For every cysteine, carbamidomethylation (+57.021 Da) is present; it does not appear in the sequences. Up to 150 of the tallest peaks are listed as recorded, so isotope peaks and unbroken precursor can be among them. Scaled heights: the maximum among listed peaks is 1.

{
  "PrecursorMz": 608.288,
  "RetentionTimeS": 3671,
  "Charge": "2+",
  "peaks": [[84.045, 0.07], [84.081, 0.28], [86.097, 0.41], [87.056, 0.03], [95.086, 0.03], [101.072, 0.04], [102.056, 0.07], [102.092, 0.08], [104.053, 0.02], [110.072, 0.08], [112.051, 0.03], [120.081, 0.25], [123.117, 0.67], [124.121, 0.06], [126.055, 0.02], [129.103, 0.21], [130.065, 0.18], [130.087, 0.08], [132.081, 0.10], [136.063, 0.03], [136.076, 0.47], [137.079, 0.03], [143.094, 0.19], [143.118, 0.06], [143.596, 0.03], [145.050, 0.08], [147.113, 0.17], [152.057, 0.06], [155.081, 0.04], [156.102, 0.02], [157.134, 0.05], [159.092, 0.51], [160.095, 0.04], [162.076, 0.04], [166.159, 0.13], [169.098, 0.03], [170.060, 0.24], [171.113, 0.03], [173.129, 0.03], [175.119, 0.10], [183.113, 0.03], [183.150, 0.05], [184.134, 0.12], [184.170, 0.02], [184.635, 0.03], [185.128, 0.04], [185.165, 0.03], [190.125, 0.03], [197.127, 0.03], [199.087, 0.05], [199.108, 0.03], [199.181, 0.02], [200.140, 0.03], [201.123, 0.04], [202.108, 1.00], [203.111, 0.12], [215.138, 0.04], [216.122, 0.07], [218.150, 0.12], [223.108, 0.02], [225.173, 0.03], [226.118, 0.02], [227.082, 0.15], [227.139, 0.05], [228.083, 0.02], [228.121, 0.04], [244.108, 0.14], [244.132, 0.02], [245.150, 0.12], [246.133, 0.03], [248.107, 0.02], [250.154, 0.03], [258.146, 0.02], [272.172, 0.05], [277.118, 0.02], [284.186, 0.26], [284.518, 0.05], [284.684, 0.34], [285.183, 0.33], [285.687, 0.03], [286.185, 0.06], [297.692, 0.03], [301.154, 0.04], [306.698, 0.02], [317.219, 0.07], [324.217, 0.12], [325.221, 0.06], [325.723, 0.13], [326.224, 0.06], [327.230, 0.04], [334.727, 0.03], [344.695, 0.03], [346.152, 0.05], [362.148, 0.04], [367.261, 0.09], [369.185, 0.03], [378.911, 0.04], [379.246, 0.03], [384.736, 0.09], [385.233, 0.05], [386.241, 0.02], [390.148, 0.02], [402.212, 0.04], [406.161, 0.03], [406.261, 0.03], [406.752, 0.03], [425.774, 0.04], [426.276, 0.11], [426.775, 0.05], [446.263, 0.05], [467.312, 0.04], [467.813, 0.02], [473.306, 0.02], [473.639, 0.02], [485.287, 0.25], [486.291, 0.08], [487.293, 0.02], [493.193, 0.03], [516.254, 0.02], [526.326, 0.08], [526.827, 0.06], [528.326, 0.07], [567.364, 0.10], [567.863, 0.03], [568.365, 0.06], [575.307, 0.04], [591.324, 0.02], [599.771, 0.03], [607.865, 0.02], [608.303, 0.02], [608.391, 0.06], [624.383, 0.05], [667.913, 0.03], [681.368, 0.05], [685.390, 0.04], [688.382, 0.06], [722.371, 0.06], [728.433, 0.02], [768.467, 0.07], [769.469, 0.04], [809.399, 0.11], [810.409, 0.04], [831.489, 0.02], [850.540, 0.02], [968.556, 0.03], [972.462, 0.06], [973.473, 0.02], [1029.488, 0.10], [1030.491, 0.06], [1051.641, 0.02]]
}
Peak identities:
147.11 → y1+
218.15 → y2+
317.22 → y3+
446.26 → y4+
575.31 → y5+
722.37 → y6+
809.40 → y7+
972.46 → y8+
1029.49 → y9+
244.11 → b2+
129.10 → y1-H2O+
130.09 → y1-NH3+
200.14 → y2-H2O+
201.12 → y2-NH3+
599.77 → prec-NH3++
406.16 → internal-FEE
493.19 → internal-SFEE
84.05 → Imm-E-H2O
84.08 → Imm-K-NH3
102.06 → Imm-E
120.08 → Imm-F
136.08 → Imm-Y
159.09 → Imm-W
137.08 → Imm-Y M+1
160.10 → Imm-W M+1
810.41 → y7+ M+1
973.47 → y8+ M+1
1030.49 → y9+ M+1
Likeliest peptide: WGYSFEEVAK (0.99)
Share of listed intensity explained: 26%
Bonds covered: 9 of 9
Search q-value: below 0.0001
Source protein: Short chain dehydrogenase (Esi_0028_0129, D8LK39)
Position in protein: 69-78
Residues the ladder does not order: none

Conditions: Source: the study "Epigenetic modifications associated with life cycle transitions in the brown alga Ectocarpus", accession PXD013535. The material is from Ectocarpus siliculosus. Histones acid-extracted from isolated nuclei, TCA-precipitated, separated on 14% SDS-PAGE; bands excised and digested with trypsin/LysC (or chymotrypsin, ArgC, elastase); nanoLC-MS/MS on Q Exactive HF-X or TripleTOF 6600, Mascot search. The sample: strain: Ec32; material: histones from isolated nuclei; extract: acid-extracted histones, SDS-PAGE gel band, protease digest. Proteolytic enzyme: trypsin. The spectra come from Q Exactive HF-X, and fragmentation was by HCD.